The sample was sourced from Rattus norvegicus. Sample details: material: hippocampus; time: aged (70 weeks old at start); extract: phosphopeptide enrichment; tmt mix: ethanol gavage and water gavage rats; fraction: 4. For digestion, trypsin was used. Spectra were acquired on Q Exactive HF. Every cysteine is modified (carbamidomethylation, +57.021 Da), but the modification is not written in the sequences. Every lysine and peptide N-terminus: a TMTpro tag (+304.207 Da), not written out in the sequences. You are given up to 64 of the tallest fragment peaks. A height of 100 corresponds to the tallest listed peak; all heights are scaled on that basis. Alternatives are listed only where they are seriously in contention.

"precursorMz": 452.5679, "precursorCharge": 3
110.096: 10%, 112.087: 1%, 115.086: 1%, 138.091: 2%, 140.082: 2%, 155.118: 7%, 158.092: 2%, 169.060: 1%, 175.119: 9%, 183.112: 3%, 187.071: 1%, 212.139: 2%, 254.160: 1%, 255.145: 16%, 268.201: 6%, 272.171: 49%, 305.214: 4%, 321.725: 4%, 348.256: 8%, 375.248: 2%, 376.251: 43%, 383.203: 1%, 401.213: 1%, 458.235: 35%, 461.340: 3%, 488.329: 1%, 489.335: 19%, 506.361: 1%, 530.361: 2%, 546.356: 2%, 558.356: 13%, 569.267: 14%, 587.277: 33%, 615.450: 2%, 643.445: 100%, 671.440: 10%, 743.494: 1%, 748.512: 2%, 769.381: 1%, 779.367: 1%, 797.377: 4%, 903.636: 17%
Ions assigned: 175.119: y1, 272.171: y2, 401.213: y3, 458.235: y4, 587.277: y5, 376.251: b1, 489.335: b2, 158.092: y1-NH3, 254.160: y2-H2O, 255.145: y2-NH3, 383.203: y3-H2O, 569.267: y5-H2O, 769.381: y7-H3PO4, 558.356: b3-H3PO4, 671.440: b4-H3PO4, 348.256: a1, 461.340: a2, 169.060: int. EG-H2O, 187.071: int. EG, 112.087: Imm-R-NH3, 305.214: whole tag
Possible identities:
  AIS[+79.9663]LEGEPR, 99%
Modifications: phosphorylation on S3
Mass error: +0.0 ppm
Species: Rattus norvegicus